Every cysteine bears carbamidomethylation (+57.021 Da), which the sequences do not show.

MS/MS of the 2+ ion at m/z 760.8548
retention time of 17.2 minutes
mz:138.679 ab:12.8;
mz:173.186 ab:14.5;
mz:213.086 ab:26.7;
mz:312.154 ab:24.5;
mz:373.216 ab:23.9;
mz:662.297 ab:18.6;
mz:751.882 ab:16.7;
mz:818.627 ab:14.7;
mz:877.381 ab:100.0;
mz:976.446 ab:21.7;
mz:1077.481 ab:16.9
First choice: ETVNTVSQECPTR
P(correct): 90%
Formula: C60H101N19O25S
Share of listed intensity explained: 80%
Cleavages seen: 5 of 12
From protein: Nephrocystin 3-like N-terminal domain-containing protein (ASPBRDRAFT_162737, A0A1L9U5M6)
Species: Aspergillus brasiliensis
Observed mass: 1519.695 Da
Peaks accounted for:
  373.216 y3
  662.297 y5
  877.381 y7
  976.446 y8
  1077.481 y9
  213.086 b2-H2O
  312.154 b3-H2O

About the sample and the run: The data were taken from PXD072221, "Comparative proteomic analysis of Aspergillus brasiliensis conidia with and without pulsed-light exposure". Sample source (organism): Aspergillus brasiliensis CBS 101740. Recorded for this sample: strain: CBS 101740; material: conidia; treatment: pulsed light; dose: 1.24 J/cm2. The enzyme used for digestion was trypsin. Instrument | Q Exactive HF.